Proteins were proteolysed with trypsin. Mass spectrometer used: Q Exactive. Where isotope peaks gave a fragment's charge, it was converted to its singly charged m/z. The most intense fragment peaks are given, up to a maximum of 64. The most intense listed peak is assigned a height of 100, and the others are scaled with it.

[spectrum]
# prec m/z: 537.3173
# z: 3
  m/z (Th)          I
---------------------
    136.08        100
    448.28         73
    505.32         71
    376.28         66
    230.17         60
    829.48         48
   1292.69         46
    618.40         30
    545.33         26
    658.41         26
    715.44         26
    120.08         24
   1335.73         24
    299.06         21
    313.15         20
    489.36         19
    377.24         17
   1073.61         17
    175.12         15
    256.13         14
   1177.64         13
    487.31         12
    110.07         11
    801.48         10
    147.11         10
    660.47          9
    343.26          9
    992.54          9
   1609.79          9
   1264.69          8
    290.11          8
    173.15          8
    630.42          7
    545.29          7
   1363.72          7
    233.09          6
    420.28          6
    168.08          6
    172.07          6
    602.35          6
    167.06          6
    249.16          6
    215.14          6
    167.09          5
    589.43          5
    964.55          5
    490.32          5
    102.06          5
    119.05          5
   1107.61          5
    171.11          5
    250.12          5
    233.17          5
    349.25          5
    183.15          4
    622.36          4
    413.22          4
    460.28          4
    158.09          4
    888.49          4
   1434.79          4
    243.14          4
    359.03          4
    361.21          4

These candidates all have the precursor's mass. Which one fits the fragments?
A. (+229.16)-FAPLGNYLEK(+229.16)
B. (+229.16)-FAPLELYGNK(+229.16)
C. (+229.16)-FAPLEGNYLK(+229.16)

A

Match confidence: 0.99
Assigned peaks:
- 376.28: y1
- 505.32: y2
- 618.40: y3
- 377.24: b1
- 448.28: b2
- 545.33: b3
- 658.41: b4
- 715.44: b5
- 829.48: b6
- 992.54: b7
- 487.31: y2-H2O
- 349.25: a1
- 420.28: a2
- 630.42: a4
- 801.48: a6
- 964.55: a7
- 171.11: LG internal
- 172.07: GN internal
- 215.14: LE-CO internal
- 243.14: LE internal
- 102.06: Imm-E
- 120.08: Imm-F
- 136.08: Imm-Y
- 230.17: whole tag